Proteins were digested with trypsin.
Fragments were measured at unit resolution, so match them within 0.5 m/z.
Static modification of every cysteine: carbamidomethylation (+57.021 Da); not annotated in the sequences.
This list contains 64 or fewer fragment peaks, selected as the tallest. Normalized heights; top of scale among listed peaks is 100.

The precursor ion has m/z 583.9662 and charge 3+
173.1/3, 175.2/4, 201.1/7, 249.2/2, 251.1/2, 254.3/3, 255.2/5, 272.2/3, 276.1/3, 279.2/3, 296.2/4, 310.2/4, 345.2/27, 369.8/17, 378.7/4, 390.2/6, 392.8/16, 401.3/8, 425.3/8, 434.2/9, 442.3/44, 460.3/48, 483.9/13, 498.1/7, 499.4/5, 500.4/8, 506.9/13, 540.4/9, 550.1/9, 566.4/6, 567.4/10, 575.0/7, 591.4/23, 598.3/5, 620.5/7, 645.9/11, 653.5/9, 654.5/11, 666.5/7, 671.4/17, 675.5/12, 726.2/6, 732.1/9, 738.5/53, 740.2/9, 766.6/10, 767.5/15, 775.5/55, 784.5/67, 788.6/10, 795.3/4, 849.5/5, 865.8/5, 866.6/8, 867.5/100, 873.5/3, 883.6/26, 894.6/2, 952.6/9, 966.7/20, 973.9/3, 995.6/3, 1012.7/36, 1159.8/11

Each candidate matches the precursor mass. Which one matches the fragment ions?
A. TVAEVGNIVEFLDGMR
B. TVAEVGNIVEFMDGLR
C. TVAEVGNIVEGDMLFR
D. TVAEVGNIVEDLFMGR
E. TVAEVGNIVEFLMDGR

TVAEVGNIVEFMDGLR, labeled B. Matched b and y ion counts: 22 for A, 25 for B, 20 for C, 20 for D and 22 for E.

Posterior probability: 0.99
Peak annotations:
ion	m/z
y1	175.2
y3	345.2
y4	460.3
y5	591.4
y5++	296.2
y6	738.5
y6++	369.8
y7	867.5
y8	966.7
y8++	483.9
y9++	540.4
y12++	675.5
y13++	740.2
y14++	775.5
b3	272.2
b4	401.3
b5	500.4
b7	671.4
b8	784.5
b8++	392.8
b9	883.6
b9++	442.3
b10	1012.7
b10++	506.9
b11	1159.8
b12++	645.9
b14++	732.1
b15++	788.6
y7-H2O	849.5
y12-H2O++	666.5
b3-H2O	254.3
b7-H2O	653.5
b7-NH3	654.5
b10-NH3	995.6